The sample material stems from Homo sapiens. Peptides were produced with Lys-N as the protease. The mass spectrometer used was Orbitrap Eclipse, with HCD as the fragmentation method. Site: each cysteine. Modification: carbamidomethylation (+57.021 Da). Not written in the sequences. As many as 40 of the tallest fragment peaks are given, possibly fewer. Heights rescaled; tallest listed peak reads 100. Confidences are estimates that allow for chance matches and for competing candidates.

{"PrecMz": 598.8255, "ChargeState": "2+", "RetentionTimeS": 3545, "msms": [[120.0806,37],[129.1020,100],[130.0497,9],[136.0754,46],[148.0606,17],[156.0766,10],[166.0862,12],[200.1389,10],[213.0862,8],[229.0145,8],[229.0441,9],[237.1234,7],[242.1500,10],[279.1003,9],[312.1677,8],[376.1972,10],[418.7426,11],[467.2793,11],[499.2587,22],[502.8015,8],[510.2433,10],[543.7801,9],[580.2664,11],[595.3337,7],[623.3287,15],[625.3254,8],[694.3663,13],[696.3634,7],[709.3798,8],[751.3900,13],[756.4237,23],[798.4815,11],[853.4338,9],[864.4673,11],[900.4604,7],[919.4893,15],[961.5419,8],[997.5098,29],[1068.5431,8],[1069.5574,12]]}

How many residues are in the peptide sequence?
12 residues in total.

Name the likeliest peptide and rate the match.
KAPGFAHLAGLD (very strong, 99%)

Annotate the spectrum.
- 625.3254: y6+
- 696.3634: y7+
- 900.4604: y9+
- 997.5098: y10+
- 499.2587: y10++
- 1068.5431: y11+
- 200.1389: b2+
- 709.3798: b7+
- 242.1500: internal-LAG
- 510.2433: internal-PGFAH
- 623.3287: internal-PGFAHL
- 120.0806: Imm-F

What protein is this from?
NADH dehydrogenase [ubiquinone] iron-sulfur protein 2, mitochondrial (NDUFS2, O75306), residues 425 to 436.